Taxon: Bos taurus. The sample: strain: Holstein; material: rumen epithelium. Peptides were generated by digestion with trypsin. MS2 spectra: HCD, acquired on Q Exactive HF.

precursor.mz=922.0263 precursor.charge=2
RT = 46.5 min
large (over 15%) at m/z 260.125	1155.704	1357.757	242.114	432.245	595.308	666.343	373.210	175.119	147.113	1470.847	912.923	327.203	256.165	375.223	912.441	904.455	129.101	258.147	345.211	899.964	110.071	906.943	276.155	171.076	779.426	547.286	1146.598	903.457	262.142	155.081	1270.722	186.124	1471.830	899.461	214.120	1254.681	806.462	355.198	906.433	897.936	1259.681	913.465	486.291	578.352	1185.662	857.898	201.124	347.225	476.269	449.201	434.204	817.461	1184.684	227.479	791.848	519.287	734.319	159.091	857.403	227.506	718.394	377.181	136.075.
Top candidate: TSAILSDPLKVELTVEK
Reliability: 0.99
Modifications: none; Precursor error: +1.7 ppm; Share of listed intensity explained: 42%; Backbone bonds with an ion: 12 of 16; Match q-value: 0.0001; Protein: Ganglioside GM2 activator (GM2A, E1BI28); Protein positions: 62-78; Precursor neutral mass: 1842.038 Da; Order not shown by the fragments: T1-A3, P8-K10
Annotation:
* 147.113 = y1
* 276.155 = y2
* 375.223 = y3
* 476.269 = y4
* 718.394 = y6
* 817.461 = y7
* 1155.704 = y10
* 578.352 = y10^2
* 1270.722 = y11
* 1357.757 = y12
* 1470.847 = y13
* 260.125 = b3
* 373.210 = b4
* 486.291 = b5
* 1254.681 = b12
* 129.101 = y1-18
* 258.147 = y2-18
* 171.076 = b2-18
* 242.114 = b3-18
* 355.198 = b4-18
* 345.211 = a4